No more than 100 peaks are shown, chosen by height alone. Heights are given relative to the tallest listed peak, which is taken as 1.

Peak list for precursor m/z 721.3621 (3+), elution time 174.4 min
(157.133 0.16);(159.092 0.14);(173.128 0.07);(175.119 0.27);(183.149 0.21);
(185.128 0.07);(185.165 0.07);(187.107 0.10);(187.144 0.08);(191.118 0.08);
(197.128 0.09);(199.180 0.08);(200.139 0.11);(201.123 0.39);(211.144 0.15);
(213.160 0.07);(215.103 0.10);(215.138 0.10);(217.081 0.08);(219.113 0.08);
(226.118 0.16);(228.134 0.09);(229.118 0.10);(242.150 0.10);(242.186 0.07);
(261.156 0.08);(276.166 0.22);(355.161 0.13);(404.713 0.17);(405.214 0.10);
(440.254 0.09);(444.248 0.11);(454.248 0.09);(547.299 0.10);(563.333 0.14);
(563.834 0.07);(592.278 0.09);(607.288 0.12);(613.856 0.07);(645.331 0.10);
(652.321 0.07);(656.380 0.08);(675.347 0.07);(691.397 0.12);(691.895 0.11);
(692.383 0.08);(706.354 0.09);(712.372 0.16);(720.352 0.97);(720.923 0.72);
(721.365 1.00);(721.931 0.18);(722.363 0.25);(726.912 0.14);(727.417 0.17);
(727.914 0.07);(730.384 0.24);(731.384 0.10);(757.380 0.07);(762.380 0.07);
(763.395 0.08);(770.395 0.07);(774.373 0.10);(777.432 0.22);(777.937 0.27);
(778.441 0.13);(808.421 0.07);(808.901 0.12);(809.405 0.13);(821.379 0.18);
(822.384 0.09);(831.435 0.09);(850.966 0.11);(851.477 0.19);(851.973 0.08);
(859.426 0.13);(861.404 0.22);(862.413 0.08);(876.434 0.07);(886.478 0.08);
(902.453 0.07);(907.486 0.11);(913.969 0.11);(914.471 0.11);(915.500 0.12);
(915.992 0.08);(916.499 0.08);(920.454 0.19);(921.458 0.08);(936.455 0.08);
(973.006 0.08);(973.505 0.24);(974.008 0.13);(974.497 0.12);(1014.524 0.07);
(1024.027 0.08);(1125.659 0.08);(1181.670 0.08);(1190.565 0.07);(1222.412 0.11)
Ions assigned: 175.119 y1+ | 645.331 y6+ | 774.373 y7+ | 861.404 y8+ | 1190.565 y11+ | 652.321 y12++ | 213.160 b2+ | 859.426 b7+ | 185.165 a2+ | 831.435 a7+ | 721.365 p+++ | 862.413 y8+ isotope
Candidate: VLQQE(cam)GFISEISEQGEGVR (prob. 25%); else (cam)-VLQQEGFISEISEQGEGVR (prob. 10%)
The peaks do not settle the modification site.

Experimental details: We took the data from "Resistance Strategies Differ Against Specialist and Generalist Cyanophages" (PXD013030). Experimental condition: organism: Synechococcus; treatment: uninfected. The peptides come from proteins digested with trypsin. Instrument: Q Exactive; fragmentation: HCD.